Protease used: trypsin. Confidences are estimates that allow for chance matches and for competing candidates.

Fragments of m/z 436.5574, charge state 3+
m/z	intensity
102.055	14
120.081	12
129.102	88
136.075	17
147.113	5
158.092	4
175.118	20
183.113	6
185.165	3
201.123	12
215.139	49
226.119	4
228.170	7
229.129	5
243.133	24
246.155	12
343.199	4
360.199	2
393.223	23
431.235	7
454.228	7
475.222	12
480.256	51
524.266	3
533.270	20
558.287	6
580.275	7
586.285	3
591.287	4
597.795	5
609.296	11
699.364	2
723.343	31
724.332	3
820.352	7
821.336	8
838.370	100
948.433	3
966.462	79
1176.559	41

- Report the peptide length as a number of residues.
  11 residues long.

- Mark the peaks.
  immonium E = 102.06 | immonium F = 120.08 | y1-NH3 = 158.09 | y1 = 175.12 | a2 = 215.14 | int VK = 228.17 | y2-NH3 = 229.13 | b2 = 243.13 | y2 = 246.16 | int VKD = 343.20 | y3 = 393.22 | y8-NH3++ = 475.22 | y4 = 480.26 | y9-H2O++ = 524.27 | y9++ = 533.27 | y5-H2O = 591.29 | y10++ = 597.80 | y5 = 609.30 | b6 = 699.36 | y6 = 723.34 | y7-H2O = 820.35 | y7-NH3 = 821.34 | y7 = 838.37 | y8 = 966.46 | y10-H2O = 1176.56

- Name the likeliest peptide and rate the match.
  LEVKDNESFAR (0.99)

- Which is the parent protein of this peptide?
  UBC core domain-containing protein (SMACR_04345, A0A8S9A0L8), residues 245 to 255.

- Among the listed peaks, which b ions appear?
  b2 and b6.